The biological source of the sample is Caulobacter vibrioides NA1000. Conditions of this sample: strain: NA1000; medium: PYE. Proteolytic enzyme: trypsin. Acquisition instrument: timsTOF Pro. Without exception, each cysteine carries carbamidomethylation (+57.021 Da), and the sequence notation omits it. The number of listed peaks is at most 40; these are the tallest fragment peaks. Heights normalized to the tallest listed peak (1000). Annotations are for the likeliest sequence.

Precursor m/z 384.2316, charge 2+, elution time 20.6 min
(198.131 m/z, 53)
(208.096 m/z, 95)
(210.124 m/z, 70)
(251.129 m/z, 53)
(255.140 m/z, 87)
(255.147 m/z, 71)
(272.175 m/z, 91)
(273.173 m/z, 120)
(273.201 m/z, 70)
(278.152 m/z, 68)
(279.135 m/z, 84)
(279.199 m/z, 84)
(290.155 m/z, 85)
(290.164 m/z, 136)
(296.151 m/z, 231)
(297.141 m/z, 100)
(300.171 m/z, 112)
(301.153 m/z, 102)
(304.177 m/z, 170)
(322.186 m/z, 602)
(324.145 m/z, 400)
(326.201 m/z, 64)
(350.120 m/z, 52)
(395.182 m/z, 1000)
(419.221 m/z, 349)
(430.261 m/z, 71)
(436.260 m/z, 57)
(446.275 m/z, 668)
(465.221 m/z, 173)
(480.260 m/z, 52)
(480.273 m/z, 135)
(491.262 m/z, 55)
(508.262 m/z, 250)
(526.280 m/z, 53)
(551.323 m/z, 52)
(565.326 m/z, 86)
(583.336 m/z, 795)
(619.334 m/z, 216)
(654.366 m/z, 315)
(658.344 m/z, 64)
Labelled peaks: {"y4": 446.28, "y5 +H": 583.34, "y6 +A": 654.37, "b3 +LAH": 322.19, "y5-H2O": 565.33, "b3-H2O": 304.18}
Top hit: LAHLASR
Assignment confidence: fairly confident
Also possible: none in contention
PTMs: none; Chemical formula: C33H58N12O9; Mass error: +4.8 ppm; Share of listed intensity explained: 36%; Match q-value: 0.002; Species: Caulobacter vibrioides; Measured neutral mass: 766.449 Da; Order not fixed by the main ion series: L4-R7